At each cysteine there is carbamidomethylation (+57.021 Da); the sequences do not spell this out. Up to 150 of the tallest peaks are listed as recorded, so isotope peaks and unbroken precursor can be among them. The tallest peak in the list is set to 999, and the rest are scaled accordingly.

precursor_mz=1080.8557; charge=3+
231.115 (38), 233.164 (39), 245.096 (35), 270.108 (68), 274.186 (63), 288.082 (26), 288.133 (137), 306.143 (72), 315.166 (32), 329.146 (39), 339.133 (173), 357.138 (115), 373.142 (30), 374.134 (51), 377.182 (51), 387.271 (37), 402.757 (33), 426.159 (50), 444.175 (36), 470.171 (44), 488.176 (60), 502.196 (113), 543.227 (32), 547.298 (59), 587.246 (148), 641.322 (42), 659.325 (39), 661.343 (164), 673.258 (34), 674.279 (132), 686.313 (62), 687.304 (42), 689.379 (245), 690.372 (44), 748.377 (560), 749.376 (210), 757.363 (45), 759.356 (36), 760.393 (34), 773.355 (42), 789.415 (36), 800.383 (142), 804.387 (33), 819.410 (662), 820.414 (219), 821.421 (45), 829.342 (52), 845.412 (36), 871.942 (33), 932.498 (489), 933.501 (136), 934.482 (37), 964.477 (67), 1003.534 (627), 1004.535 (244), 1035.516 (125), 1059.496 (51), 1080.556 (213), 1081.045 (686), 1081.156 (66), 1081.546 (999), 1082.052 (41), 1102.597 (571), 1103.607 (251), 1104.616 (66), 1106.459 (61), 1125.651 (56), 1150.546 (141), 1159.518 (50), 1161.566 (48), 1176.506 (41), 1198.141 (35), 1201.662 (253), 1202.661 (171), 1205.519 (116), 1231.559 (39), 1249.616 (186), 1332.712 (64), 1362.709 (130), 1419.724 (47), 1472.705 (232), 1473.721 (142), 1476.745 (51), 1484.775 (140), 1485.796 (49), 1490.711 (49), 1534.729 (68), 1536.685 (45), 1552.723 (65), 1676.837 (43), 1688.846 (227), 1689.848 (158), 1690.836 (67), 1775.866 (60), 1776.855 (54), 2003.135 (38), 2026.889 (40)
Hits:
* ASFAPM[+15.9949]EQGNGVFLSPDGSMVVAIASNCLVR	confident, 99%
Precursor error: +1.2 ppm | Bond coverage: 19 of 30 | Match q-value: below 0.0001 | Protein match: Uncharacterized protein (PTTT1_LOCUS47376, A0A8J9XBX1) | Location: 31-61 | Organism: Phaeodactylum tricornutum
Matched peaks: y(7) 819.410 | y(9) 1003.534 | y(10) 1102.597 | y(6) 748.377 | y(8) 932.498 | y(11) 1201.662 | y(10) iso1 1103.607 | y(9) iso1 1004.535 | y(16) 1688.846 | y(7) iso1 820.414 | y(6) iso1 749.376 | y(11) iso1 1202.661 | y(5) 661.343 | y(16) iso1 1689.848 | int PDGSMV 587.246 | b(3)-H2O 288.133 | y(8) iso1 933.501 | b(12) 1205.519 | int SPDG 357.138 | int PM[+15.9949]EQ 502.196 | b(3) 306.143 | int PDG 270.108 | y(10) iso2 1104.616 | b(15) 1552.723 | y(12) 1332.712 | y(2) 274.186 | b(7)-CH4SO 686.313 | b(11) 1106.459 | y(17) 1775.866 | int PDGSM 488.176 | y(4) 547.298 | y(17) iso1 1776.855 | y(14) 1476.745 | b(4) 377.182 | int PM[+15.9949]E 374.134 | y(13) 1419.724 | y(7) iso2 821.421 | int MV 231.115 | y(3) 387.271 | int PM[+15.9949] 245.096 | int PM[+15.9949]EQGN 673.258

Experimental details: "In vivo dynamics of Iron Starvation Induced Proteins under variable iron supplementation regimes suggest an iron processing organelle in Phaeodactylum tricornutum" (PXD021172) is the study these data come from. Sample: Phaeodactylum tricornutum. Sample details: material: cells. Proteolytic enzyme: trypsin. Acquisition was done on Q Exactive Plus.